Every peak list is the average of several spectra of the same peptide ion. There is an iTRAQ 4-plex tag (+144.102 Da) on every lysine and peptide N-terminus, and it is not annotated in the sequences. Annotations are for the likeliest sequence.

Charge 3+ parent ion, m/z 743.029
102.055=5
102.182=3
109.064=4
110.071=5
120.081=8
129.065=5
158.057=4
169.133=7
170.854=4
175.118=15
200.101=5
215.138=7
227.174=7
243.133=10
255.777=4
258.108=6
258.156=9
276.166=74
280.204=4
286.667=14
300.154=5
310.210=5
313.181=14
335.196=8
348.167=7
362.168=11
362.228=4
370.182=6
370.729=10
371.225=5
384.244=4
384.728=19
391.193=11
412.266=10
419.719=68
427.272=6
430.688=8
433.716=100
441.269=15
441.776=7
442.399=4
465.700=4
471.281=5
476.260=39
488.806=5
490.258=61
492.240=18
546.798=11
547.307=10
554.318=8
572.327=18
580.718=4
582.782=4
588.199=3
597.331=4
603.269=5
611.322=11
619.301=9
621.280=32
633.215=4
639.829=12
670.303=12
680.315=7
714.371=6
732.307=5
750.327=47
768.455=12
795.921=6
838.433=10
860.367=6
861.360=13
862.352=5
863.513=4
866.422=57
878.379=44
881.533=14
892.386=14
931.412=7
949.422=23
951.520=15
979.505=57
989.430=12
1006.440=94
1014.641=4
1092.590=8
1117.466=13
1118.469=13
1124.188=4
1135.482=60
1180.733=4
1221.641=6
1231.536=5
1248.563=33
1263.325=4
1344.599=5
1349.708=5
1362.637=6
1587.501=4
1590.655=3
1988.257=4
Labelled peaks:
175.118: y(1) +R
276.166: y(2) +T
391.193: y(3) +D
492.240: y(4) +T
621.280: y(5) +E
750.327: y(6) +E
878.379: y(7) +Q
949.422: y(8) +A
1006.440: y(9) +G
1135.482: y(10) +E
1248.563: y(11) +L
670.303: b(4)
866.422: b(6) +PV
433.716: b(6) 2+
979.505: b(7) +I
490.258: b(7) 2+
1092.590: b(8) +L
546.798: b(8) 2+
1221.641: b(9) +E
611.322: b(9) 2+
639.829: b(10) 2+ +G
1349.708: b(11) +A
258.156: y(2)-H2O
603.269: y(5)-H2O
732.307: y(6)-H2O
860.367: y(7)-H2O
861.360: y(7)-NH3
430.688: y(7)-H2O 2+
931.412: y(8)-H2O
1117.466: y(10)-H2O
1118.469: y(10)-NH3
1231.536: y(11)-NH3
384.244: b(2)-H2O
471.281: b(3)-H2O
572.327: b(4)-H3PO4
286.667: b(4)-H3PO4 2+
335.196: b(5)-H3PO4 2+
768.455: b(6)-H3PO4
384.728: b(6)-H3PO4 2+
881.533: b(7)-H3PO4
441.269: b(7)-H3PO4 2+
838.433: a(6)
951.520: a(7)
129.065: internal GA
200.101: internal AQ
215.138: internal LE-CO
227.174: internal IL
243.133: internal LE
258.108: internal QE
300.154: internal LEG
310.210: internal PVI
102.055: imm E
441.776: b(7)-H3PO4 2+ M+1
547.307: b(8) 2+ M+1
862.352: y(7)-NH3 M+1
Match: RTST[Phospho]PVILEGAQEETDTR (prob. 60%) or RTS[Phospho]TPVILEGAQEETDTR (prob. 30%) or RT[Phospho]STPVILEGAQEETDTR (prob. 10%)
The doubt is over which residue is modified.

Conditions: Sample species: Mus musculus. Fragmentation used: HCD.